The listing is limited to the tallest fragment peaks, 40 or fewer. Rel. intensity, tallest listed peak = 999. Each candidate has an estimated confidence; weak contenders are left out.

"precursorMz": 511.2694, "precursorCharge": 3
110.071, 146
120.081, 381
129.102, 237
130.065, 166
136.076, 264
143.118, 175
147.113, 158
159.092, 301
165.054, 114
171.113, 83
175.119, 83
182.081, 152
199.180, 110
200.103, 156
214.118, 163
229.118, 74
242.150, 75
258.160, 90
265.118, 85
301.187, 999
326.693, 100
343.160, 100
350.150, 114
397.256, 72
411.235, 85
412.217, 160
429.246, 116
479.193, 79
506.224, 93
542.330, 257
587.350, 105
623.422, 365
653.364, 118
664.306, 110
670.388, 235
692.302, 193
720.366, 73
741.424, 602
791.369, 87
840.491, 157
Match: GGVEYWVAQIQPGK
How sure: 99%
Lower-ranked matches: n/a
Calculated monoisotopic mass: 1530.7831 Da; Matched intensity: 72%; Backbone bonds with an ion: 10 of 13; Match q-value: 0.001; Species: Pseudomonas aeruginosa; Residues whose order the peaks leave open: G1-V3, P12-G13
Marked peaks:
* 147.113 = y1
* 301.187 = y3
* 429.246 = y4
* 542.330 = y5
* 670.388 = y6
* 741.424 = y7
* 840.491 = y8
* 214.118 = b3
* 343.160 = b4
* 506.224 = b5
* 692.302 = b6
* 791.369 = b7
* 129.102 = y1-H2O
* 411.235 = y4-H2O
* 412.217 = y4-NH3
* 653.364 = y6-NH3
* 664.306 = a6
* 143.118 = int(VA-CO)
* 171.113 = int(VA)
* 200.103 = int(AQ)
* 229.118 = int(VE)
* 242.150 = int(QI)
* 350.150 = int(YW)
* 479.193 = int(EYW)
* 136.076 = immonium Y
* 159.092 = immonium W

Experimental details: Sample: Pseudomonas aeruginosa PAO1. Experimental condition: strain: PAO1; genotype: overexpression of pfkA-pfkB-pfpC (KKP) from pHERD20T; treatment: L-arabinose induction; medium: LB with ampicillin. The digest was prepared with trypsin. Fragment spectra were generated by HCD and measured on Q Exactive HF.